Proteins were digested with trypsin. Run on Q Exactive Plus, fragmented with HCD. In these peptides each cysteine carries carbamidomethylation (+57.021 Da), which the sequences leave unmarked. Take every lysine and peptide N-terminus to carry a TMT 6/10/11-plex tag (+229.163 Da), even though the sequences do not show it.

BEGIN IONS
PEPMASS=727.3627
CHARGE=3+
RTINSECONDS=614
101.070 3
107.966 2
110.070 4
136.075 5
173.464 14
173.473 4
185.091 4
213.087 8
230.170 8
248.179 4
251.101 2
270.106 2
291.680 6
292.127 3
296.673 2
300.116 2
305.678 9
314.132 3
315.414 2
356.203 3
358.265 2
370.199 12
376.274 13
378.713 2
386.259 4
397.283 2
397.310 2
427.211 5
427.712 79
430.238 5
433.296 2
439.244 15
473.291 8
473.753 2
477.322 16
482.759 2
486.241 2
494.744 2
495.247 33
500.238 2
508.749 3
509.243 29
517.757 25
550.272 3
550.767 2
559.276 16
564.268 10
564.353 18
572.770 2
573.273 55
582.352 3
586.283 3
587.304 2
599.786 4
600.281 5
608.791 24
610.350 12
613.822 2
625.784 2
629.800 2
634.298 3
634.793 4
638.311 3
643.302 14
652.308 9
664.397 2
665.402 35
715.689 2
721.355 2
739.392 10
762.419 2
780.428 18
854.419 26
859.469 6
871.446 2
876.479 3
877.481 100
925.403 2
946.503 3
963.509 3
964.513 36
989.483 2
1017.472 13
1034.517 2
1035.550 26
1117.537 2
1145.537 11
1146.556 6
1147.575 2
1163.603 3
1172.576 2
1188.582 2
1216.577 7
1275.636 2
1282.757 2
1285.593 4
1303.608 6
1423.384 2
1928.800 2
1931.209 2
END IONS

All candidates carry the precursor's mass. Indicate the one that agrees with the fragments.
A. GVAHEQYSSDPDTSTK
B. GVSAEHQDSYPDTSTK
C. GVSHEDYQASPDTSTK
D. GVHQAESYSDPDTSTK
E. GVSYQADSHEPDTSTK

GVSHEDYQASPDTSTK, candidate C. b and y ions matched to peaks: 11 for A, 12 for B, 28 for C, 11 for D and 12 for E.

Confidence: 99%
Fragment annotation:
877.481  y6
427.712  b6++
573.273  b8++
964.513  y7
665.402  y4
509.243  b7++
1035.550  y8
854.419  b6
608.791  b9++
780.428  y5
564.353  y3
477.322  y2
439.244  y6++
643.302  b10-H2O++
376.274  y1
1017.472  b7
610.350  b4
370.199  b5++
1145.537  b8
739.392  b5
564.268  b8-H2O++
305.678  b4++
652.308  b10++
213.087  internal-PD
230.170  cleaved tag
473.291  b3
1216.577  b9
1303.608  b10
859.469  y6-H2O
430.238  y6-H2O++
600.281  b9-NH3++
136.075  imm Y
599.786  b9-H2O++
110.070  imm H
1285.593  b10-H2O
386.259  b2
185.091  internal-SP
314.132  internal-PDT
582.352  a4
1163.603  y9
946.503  y7-H2O
101.070  imm Q
292.127  internal-YQ
300.116  internal-SPD
482.759  y7++
762.419  y5-H2O
500.238  b7-H2O++
721.355  y11++
989.483  a7
1117.537  a8
473.753  y7-H2O++
358.265  a2
1188.582  a9
296.673  b4-H2O++